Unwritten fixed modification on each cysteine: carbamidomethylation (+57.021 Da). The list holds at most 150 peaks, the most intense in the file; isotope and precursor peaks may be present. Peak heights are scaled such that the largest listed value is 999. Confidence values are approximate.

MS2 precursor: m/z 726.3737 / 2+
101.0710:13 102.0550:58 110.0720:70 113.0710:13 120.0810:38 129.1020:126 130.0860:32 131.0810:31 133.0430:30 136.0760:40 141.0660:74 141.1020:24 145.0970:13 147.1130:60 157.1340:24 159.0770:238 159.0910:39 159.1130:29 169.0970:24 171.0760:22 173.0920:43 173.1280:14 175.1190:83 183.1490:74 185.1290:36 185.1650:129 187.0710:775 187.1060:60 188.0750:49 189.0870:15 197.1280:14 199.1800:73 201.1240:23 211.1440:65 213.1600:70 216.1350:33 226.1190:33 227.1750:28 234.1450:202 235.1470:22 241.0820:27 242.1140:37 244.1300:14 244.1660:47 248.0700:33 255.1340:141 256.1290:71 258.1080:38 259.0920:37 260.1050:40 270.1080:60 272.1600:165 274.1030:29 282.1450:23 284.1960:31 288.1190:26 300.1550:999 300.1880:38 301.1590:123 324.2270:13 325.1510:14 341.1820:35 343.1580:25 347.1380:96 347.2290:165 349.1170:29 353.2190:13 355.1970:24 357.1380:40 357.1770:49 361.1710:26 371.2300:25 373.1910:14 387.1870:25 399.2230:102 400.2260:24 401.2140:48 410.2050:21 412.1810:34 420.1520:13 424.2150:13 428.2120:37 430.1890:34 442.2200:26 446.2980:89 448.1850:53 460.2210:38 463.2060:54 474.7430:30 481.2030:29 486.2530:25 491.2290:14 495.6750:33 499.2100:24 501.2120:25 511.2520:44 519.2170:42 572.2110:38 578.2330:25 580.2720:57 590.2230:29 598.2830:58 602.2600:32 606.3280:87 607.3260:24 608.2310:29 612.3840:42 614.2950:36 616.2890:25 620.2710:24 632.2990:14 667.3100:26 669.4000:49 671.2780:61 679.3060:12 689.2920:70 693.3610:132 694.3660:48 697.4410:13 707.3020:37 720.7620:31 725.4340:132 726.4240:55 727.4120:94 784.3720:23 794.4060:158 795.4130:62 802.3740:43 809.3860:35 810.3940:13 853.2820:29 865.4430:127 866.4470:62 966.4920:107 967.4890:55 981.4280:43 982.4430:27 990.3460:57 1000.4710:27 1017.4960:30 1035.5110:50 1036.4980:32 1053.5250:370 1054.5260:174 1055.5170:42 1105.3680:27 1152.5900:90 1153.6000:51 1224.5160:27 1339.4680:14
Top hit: DALVSTATSCVISK - 99%
Modifications: only the fixed ones; Mass error: -0.6 ppm; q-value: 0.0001; Protein: Anchored cell wall protein 5 (acw-5, Q1K686); Taxon: Neurospora crassa; Residues the ladder does not order: D1-A2
Peak identities: 129.1020 [y1-H2O], 130.0860 [y1-NH3], 133.0430 [imm(C(cam))], 145.0970 [int TA-CO], 147.1130 [y1], 157.1340 [int AL-CO], 159.0770 [a2], 159.1130 [int VS-CO], 169.0970 [int VS-H2O], 171.0760 [int ST-H2O], 173.0920 [int TA], 173.1280 [int IS-CO], 185.1290 [int AL], 185.1650 [int LV-CO], 187.0710 [b2], 187.1060 [int VS], 188.0750 [b2 iso1], 189.0870 [int ST], 201.1240 [int IS], 213.1600 [int LV], 216.1350 [y2-H2O], 234.1450 [y2], 235.1470 [y2 iso1], 248.0700 [int SC], 260.1050 [int CV], 272.1600 [a3], 282.1450 [b3-H2O], 284.1960 [int ALV], 300.1550 [b3], 301.1590 [b3 iso1], 347.1380 [int SCV], 347.2290 [y3], 349.1170 [int TSC], 361.1710 [int STAT], 371.2300 [a4], 373.1910 [int CVI], 399.2230 [b4], 400.2260 [b4 iso1], 420.1520 [int ATSC], 446.2980 [y4], 448.1850 [int TSCV], 460.2210 [int SCVI], 474.7430 [y9-H2O++], 486.2530 [b5], 606.3280 [y5], 607.3260 [y5 iso1], 693.3610 [y6], 694.3660 [y6 iso1], 794.4060 [y7], 795.4130 [y7 iso1], 865.4430 [y8], 866.4470 [y8 iso1], 966.4920 [y9], 967.4890 [y9 iso1], 1035.5110 [y10-H2O], 1036.4980 [y10-NH3], 1053.5250 [y10], 1054.5260 [y10 iso1], 1152.5900 [y11], 1153.6000 [y11 iso1]

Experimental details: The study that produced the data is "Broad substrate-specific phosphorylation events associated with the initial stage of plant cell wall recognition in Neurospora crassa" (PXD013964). Species of origin: Neurospora crassa. Sample details: strain: FGSC 2489; genotype: wild type; medium: Vogel's salts, pre-grown on 2% sucrose; treatment: glucomannodextrins; dose: 2 mM; time: 2 minute. The digest was prepared with trypsin. Tandem mass spectra were obtained on Q Exactive.